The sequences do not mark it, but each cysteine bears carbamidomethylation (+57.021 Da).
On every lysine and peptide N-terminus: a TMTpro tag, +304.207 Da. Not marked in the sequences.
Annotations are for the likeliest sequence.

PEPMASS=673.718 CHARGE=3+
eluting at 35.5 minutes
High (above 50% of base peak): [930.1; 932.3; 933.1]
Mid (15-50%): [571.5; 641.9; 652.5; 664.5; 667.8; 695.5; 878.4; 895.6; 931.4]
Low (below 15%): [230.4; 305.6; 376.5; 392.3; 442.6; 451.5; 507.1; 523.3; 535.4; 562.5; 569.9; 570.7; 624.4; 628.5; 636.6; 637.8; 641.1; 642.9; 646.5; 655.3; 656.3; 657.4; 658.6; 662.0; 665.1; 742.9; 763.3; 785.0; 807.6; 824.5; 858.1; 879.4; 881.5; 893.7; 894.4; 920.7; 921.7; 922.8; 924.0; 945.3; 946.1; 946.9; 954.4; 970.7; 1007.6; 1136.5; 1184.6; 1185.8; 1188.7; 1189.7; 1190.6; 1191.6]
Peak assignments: y4++ (571.5); b5 (878.4); b3 (664.5); p-H2O+++ (667.8); y1 (451.5); b8++ (785.0); y3++ (507.1); b2 (535.4); b6 (1007.6); b3-H2O (646.5); y8++ (807.6); b5 iso1 (879.4); b7 (1136.5)
Peptide matches:
#1 TEEVDEEKK (0.99)
Mods: only the fixed ones | Chemical formula: C69[13C]21H150N14[15N]6O30 | Calculated mass: 2018.1353 Da | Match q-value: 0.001 | Source protein: Tyrosine-protein kinase BAZ1B (BAZ1B, Q9UIG0) | Location: 1130-1138 | Protein's organism: Homo sapiens | Observed mass: 2018.132 Da

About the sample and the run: Biological source: Homo sapiens. Conditions of this sample: material: cultured cells; health: pancreatic ductal adenocarcinoma (KRAS mutant); extract: total peptides (global proteome); multiplexed conditions: SCH772984 1 uM vs vehicle (DMSO), 1 h and 24 h; fraction: 8. Digest: trypsin. Instrument: Orbitrap Fusion Lumos; fragmentation: CID. MS2 resolution: low (0.5 m/z tolerance).